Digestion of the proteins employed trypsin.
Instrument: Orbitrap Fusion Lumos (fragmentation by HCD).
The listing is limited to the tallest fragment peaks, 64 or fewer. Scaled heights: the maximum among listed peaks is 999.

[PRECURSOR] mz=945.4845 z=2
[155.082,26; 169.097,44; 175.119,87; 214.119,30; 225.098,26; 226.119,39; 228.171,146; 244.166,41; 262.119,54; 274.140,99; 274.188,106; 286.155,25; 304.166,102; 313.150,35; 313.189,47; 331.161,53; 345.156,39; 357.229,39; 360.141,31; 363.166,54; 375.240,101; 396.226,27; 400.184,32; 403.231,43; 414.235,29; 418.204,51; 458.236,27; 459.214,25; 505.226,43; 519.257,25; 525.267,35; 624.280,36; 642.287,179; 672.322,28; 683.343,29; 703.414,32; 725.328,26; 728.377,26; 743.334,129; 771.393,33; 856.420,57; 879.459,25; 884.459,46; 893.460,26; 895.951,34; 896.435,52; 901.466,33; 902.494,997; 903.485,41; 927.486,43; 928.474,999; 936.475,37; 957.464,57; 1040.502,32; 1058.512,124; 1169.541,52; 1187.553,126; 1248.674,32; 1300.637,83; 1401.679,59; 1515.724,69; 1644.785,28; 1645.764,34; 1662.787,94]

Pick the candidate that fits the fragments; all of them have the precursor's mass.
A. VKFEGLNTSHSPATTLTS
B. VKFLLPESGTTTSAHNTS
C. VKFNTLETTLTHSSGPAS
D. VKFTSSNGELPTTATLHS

C
b and y ion matches: 5 for A, 5 for B, 18 for C and 5 for D.

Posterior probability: 99%
Peak labels: 274.140 = y3; 331.161 = y4; 505.226 = y6; 642.287 = y7; 743.334 = y8; 856.420 = y9; 957.464 = y10; 1058.512 = y11; 1187.553 = y12; 1300.637 = y13; 1401.679 = y14; 1515.724 = y15; 1662.787 = y16; 895.951 = y17++; 228.171 = b2; 375.240 = b3; 703.414 = b6; 1248.674 = b11; 313.150 = y4-H2O; 400.184 = y5-H2O; 624.280 = y7-H2O; 725.328 = y8-H2O; 1040.502 = y11-H2O; 1169.541 = y12-H2O; 1644.785 = y16-H2O; 1645.764 = y16-NH3; 357.229 = b3-H2O; 728.377 = b13-NH3++; 936.475 = parent-H2O++; 226.119 = internal GPA; 345.156 = internal FNT-H2O; 363.166 = internal FNT